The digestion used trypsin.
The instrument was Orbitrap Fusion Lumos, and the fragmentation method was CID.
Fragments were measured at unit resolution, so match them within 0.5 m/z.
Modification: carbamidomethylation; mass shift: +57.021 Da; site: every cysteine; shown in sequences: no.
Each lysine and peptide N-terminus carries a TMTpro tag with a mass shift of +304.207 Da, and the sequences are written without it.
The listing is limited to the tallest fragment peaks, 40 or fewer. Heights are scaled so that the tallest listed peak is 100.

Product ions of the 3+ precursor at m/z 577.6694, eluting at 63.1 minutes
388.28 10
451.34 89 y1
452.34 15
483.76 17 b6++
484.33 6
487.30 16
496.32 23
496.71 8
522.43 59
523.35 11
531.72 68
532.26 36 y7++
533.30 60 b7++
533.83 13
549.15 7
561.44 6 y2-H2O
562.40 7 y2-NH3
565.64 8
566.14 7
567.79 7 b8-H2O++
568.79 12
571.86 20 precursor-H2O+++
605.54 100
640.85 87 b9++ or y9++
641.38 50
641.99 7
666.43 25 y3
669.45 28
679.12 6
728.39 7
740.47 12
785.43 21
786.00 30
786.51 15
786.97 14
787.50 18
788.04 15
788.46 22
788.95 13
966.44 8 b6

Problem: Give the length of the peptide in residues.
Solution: The peptide is 10 residues long.

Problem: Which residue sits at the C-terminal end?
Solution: Lysine, K.

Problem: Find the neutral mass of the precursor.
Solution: 1729.986 Da, the result of (m/z minus 1.00728) times 3.

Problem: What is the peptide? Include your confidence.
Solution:
  FTDGQLVSQK (99%)

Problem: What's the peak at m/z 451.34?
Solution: The signal at m/z 451.34 corresponds to y1, namely the last residue (K), charge 1+.

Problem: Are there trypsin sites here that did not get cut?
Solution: Missed sites: 0.

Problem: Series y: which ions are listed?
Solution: y1, y3 and y7.